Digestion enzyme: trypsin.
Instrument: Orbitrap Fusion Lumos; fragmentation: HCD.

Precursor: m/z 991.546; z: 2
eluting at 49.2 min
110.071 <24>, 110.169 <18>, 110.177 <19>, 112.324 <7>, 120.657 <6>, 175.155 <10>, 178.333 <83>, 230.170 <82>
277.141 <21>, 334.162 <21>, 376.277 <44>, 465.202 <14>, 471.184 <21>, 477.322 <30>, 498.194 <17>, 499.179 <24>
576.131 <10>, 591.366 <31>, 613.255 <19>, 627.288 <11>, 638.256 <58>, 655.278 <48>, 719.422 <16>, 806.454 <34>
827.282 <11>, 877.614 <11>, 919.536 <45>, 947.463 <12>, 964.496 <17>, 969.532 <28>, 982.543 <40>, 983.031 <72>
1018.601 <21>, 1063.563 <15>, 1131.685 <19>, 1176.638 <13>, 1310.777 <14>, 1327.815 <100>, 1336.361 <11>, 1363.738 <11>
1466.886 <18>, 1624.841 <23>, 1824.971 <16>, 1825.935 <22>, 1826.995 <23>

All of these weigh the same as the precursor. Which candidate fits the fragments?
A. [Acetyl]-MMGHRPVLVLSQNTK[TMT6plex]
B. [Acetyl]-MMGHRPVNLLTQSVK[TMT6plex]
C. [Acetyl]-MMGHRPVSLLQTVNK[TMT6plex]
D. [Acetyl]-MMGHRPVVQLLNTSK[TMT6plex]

(A)
Matches (b and y ions) = 14 for A, 5 for B, 5 for C and 5 for D.

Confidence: 99%
Assigned peaks: 376.28 y1, 477.32 y2, 591.37 y3, 719.42 y4, 806.45 y5, 919.54 y6, 1018.60 y7, 1131.69 y8, 1327.82 y10, 499.18 b4, 655.28 b5, 964.50 b8, 1063.56 b9, 1176.64 b10, 1310.78 y10-NH3, 1466.89 y11-NH3, 638.26 b5-NH3, 947.46 b8-NH3, 471.18 a4, 627.29 a5, 982.54 precursor-H2O++, 983.03 precursor-NH3++, 110.07 immonium H, 230.17 intact tag